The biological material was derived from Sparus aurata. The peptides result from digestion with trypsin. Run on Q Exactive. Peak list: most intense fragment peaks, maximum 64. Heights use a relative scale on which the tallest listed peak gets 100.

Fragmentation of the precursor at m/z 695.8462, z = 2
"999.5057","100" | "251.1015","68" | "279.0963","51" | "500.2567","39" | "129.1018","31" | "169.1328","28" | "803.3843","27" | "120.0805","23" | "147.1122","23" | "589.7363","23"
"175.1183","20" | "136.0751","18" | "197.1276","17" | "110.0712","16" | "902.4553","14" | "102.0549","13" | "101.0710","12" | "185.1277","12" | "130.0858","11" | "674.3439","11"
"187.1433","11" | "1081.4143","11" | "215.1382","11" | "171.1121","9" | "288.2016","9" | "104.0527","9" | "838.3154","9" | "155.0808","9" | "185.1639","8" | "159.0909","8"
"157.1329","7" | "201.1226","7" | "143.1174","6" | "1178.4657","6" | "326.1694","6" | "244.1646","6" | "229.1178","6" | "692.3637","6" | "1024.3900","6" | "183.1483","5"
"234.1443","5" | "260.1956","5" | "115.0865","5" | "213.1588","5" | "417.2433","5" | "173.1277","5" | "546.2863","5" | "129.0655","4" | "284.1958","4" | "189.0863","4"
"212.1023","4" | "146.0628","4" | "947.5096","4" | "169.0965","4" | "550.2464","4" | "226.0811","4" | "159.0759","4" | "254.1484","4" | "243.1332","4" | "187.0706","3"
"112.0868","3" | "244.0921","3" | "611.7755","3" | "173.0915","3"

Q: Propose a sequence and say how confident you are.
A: DYIPVEQEELR (99%)

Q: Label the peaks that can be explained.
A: y1 = 175.12 | y2 = 288.20 | y3 = 417.24 | y4 = 546.29 | y5 = 674.34 | y6 = 803.38 | y7 = 902.46 | y8 = 999.51 | y8(2+) = 500.26 | b2 = 279.10 | a2 = 251.10 | internal-PV-CO = 169.13 | internal-PV = 197.13 | internal-VE-CO = 201.12 | internal-EL-CO = 215.14 | internal-VE = 229.12 | internal-EL = 243.13 | internal-PVE = 326.17 | immonium Q = 101.07 | immonium E = 102.05 | immonium R-NH3 = 112.09 | immonium Y = 136.08

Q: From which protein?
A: Cytoplasmic dynein 1 heavy chain 1 (DYNC1H1, A0A671V6I0), residues 2876 to 2886.

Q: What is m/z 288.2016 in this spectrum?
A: The ion y2 gives the peak at m/z 288.2016; it corresponds to the last 2 residues (LR), charge 1+.

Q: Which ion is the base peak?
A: mz=999.5057; ion=y8; description=the last 8 residues (PVEQEELR), charge 1+

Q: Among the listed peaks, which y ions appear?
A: y1, y2, y3, y4, y5, y6, y7 and y8.